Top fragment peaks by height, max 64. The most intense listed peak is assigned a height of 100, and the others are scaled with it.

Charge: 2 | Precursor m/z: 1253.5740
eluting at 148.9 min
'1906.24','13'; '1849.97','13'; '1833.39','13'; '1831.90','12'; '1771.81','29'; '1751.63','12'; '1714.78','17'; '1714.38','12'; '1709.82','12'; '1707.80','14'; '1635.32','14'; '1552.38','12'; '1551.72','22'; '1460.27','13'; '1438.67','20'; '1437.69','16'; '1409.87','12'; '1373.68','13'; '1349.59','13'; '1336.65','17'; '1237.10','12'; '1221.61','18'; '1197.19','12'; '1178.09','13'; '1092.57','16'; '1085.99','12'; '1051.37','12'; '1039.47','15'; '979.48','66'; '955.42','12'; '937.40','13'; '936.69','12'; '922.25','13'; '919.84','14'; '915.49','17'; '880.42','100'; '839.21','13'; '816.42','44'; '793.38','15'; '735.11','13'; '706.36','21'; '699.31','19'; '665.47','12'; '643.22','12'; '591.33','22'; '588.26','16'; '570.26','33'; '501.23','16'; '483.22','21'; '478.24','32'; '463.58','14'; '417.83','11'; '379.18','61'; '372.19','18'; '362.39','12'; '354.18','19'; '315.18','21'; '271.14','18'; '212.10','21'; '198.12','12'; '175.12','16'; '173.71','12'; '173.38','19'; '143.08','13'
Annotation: y1 (175.12); y3 (379.18); y4 (478.24); y5 (591.33); y6 (706.36); y7 (793.38); y8 (880.42); y9 (979.48); y10 (1092.57); y11 (1221.61); y12 (1336.65); y13 (1437.69); y14 (1551.72); y15 (1714.78); y16 (1771.81); b2 (143.08); b3 (271.14); b4 (372.19); b5 (501.23); b6 (588.26); b9 (955.42); y3-CH4SO (315.18); y8-CH4SO (816.42); y9-CH4SO (915.49); y13-CH4SO (1373.68); b4-H2O (354.18); b5-H2O (483.22); b9-H2O (937.40)
Sequence: AAQTESFGYNTDEIVSSDIVGM(ox)R
Conf.: 99%
Modifications: oxidation on M22
Chemical formula: C105H164N28O41S
Calculated mass: 2505.1329 Da
Precursor mass error: +0.2 ppm
Explained intensity: 59%
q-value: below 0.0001
Order not shown by the fragments: G21-M22

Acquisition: Label-free metaproteomics of stool microbes from healthy volunteers and ulcerative colitis patients, run in parallel with 16S rRNA sequencing, to find proteins differing between the groups. A subset of samples was also enriched with a biotinylated fluorophosphonate probe to profile active serine hydrolases. Recorded for this sample: organism: human gut microbiota; material: fecal microbes (stool). Proteolysis: trypsin. Tandem mass spectra were obtained on Orbitrap Fusion by means of HCD fragmentation.